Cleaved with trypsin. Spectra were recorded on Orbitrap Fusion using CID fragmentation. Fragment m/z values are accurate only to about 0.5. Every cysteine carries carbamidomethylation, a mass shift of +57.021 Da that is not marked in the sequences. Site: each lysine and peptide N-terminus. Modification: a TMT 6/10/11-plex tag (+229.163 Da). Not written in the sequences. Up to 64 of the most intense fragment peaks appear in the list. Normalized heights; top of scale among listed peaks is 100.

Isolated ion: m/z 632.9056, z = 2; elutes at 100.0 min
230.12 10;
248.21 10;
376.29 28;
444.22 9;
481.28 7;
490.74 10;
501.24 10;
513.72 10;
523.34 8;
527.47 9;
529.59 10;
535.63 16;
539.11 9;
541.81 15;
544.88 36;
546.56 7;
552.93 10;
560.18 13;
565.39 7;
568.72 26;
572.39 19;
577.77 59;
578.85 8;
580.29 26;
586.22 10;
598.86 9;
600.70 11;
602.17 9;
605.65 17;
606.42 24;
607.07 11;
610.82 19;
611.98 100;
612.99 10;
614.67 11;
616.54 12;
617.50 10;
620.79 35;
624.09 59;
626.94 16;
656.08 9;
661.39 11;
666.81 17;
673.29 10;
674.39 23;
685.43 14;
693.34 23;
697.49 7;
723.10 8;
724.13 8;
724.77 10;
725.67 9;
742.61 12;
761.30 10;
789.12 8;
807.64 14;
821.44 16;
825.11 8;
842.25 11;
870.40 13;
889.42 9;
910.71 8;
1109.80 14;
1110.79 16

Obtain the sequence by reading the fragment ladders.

For precursor m/z 632.9056 and charge 2+: neutral mass 1263.797 Da.

y-ion series, C-terminus onward, starting at 19.018 (water plus a proton):
y1 376.29: +357.27 = K(+229.16)
y2 523.34: +147.05 = F
y3 580.29: +56.95 = G
y4 693.34: +113.05 = L/I
y? 821.44: +128.10 = a gap that may be Q, or A + G (this step gives no order)
From the end of the y ladder to the whole peptide (MH+): 443.36 = a gap that may be D + V, or L/I + T, after taking off the terminal +229.16 (this step gives no order)

Reading the b ions from the N-terminus, with a proton (1.007) as the start:
b2 444.22: +443.21 = a gap that may be D + V, or L/I + T, after taking off the terminal +229.16 (this step gives no order)
b3 501.24: +57.02 = G
b4 572.39: +71.15 = A
b5 685.43: +113.04 = L/I
b7 889.42: +203.99 = a gap that may be F + G, or G + M(+15.99) (this step gives no order)
(MH+ - H2O) less the final b ion: 357.37 = K(+229.16)

The steps fix {443.21}GALGFK, where a mass stands for residues that they leave open. L = Leu or Ile.

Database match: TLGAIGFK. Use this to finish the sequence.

443.21 Da is (tmt)-TL, whose residues add up to 443.295.
The whole peptide comes to 1263.796 Da, against 1263.797 measured.

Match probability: 0.99
Assigned peaks: 376.29 y1, 444.22 b2, 501.24 b3, 523.34 y2, 572.39 b4, 580.29 y3, 624.09 precursor-H2O++, 685.43 b5, 693.34 y4, 821.44 y6, 889.42 b7